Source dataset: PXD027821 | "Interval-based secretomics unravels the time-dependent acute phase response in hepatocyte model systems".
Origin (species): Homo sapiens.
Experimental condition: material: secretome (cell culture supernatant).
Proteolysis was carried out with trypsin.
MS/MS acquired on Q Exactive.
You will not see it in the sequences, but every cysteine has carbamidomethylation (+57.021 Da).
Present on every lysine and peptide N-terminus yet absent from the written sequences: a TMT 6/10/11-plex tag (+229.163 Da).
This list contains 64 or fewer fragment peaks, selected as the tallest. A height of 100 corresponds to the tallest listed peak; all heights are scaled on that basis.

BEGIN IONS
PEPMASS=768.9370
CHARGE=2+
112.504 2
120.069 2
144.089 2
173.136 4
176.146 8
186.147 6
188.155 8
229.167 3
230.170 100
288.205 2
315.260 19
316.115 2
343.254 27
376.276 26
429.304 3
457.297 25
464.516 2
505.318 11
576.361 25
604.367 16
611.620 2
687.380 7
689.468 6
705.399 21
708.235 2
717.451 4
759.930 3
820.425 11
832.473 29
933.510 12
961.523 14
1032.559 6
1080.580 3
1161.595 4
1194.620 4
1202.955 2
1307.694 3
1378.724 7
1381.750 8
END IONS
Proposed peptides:
#1 LNFLDEAEK: very strong, 99%
Molecular formula: C64[13C]8H115N13[15N]2O21
Monoisotopic mass: 1535.8601 Da
Mass error: -0.4 ppm
Backbone bonds with an ion: 8 of 8
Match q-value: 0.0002
Observed mass: 1535.859 Da
Assigned peaks: 230.170 (cleaved tag), 315.260 (a1), 316.115 (internal DEA), 343.254 (b1), 376.276 (y1), 429.304 (a2), 457.297 (b2), 505.318 (y2), 576.361 (y3), 604.367 (b3), 705.399 (y4), 717.451 (b4), 759.930 (prec-H2O++), 820.425 (y5), 832.473 (b5), 933.510 (y6), 961.523 (b6), 1032.559 (b7), 1080.580 (y7), 1161.595 (b8), 1194.620 (y8)